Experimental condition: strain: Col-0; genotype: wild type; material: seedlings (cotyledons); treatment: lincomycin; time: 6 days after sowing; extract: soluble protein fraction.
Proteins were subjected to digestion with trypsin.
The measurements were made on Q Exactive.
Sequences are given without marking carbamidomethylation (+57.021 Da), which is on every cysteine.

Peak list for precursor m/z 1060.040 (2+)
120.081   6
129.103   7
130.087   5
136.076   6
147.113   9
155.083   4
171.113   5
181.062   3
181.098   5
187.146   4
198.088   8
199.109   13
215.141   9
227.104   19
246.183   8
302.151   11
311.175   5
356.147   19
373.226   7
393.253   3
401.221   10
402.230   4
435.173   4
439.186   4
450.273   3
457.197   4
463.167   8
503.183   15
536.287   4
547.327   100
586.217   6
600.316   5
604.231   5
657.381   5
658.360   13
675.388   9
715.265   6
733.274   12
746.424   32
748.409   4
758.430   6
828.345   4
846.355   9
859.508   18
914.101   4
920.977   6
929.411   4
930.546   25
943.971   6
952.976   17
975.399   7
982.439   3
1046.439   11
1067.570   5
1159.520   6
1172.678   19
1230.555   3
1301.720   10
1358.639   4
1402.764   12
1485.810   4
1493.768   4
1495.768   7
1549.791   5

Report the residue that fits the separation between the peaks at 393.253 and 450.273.
Here the gap is 57.020, a match for glycine (G) with its residue mass of 57.021.

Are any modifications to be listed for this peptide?
Yes, as follows: oxidation on M6.

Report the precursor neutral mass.
(m/z − 1.00728) × 2 = 2118.065 Da.

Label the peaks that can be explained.
120.081 -> imm F, 129.103 -> y(1)-H2O, 130.087 -> y(1)-NH3, 147.113 -> y(1), 155.083 -> internal PG, 171.113 -> internal TP-CO, 181.098 -> internal TP-H2O, 187.146 -> a(2), 199.109 -> internal TP, 215.141 -> b(2), 227.104 -> internal PE, 246.183 -> y(2), 302.151 -> internal PGF, 356.147 -> internal PEE, 393.253 -> y(3), 401.221 -> internal PGFV, 450.273 -> y(4), 457.197 -> internal TPEE, 503.183 -> internal PEEM(+15.99), 547.327 -> y(5), 604.231 -> internal PEEM(+15.99)T, 658.360 -> y(6)-NH3, 675.388 -> y(6), 733.274 -> internal PEEM(+15.99)TE, 746.424 -> y(7), 859.508 -> y(8), 920.977 -> y(17)-CH4SO²⁺, 930.546 -> y(9), 943.971 -> y(17)-H2O²⁺, 952.976 -> y(17)²⁺, 1172.678 -> y(11), 1301.720 -> y(12), 1402.764 -> y(13), 1485.810 -> y(14)-CH4SO, 1549.791 -> y(14)

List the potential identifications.
LTPEEM(+15.99)TELEAIAQPGFVK
Match probability: 99%

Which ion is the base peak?
The ion at m/z 547.327 is y(5), corresponding to the last 5 residues (PGFVK), charge 1+.